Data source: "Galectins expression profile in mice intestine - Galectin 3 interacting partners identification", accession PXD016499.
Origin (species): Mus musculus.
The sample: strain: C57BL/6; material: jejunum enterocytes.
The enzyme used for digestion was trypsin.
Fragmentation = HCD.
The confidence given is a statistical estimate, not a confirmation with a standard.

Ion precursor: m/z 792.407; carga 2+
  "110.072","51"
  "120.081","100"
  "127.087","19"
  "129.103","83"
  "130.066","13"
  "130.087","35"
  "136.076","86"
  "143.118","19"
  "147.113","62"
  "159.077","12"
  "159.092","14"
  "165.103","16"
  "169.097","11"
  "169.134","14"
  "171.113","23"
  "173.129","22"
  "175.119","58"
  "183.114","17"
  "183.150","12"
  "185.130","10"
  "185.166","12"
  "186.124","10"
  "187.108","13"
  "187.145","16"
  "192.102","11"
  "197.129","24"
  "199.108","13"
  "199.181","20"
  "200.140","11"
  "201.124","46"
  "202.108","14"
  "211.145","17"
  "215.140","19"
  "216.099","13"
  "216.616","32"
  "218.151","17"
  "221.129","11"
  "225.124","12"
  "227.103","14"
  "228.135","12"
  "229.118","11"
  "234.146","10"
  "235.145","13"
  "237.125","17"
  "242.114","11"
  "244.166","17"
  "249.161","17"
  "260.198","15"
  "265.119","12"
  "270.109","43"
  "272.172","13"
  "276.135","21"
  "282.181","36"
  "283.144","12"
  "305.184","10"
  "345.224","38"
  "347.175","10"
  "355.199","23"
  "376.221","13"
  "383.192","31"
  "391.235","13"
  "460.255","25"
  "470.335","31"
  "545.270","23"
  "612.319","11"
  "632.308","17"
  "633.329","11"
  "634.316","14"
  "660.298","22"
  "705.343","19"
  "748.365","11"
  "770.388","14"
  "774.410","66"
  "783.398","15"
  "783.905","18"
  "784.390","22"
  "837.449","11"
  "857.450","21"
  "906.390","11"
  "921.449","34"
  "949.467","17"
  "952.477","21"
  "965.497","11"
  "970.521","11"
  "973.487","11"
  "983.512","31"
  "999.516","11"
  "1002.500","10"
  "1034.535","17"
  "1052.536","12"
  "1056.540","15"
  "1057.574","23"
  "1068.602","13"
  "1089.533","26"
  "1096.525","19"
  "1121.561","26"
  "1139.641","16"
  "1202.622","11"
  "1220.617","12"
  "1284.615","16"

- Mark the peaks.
  175.12 [y1 +R], 345.22 [y3 +GL], 460.26 [y4 +D], 774.41 [y8], 921.45 [y9 +M(ox)], 1034.54 [y10 +I], 1121.56 [y11 +S], 1284.62 [y12 +Y], 201.12 [b2 +IS], 857.45 [y9-CH4SO], 183.11 [b2-H2O], 282.18 [b3-H2O], 173.13 [a2], 783.40 [parent-H2O++], 783.91 [parent-NH3++], 136.08 [Y immonium]

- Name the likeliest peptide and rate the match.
  ISVYSIM(ox)GGSIDGLR (near certain, 99%)

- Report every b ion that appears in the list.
  b2.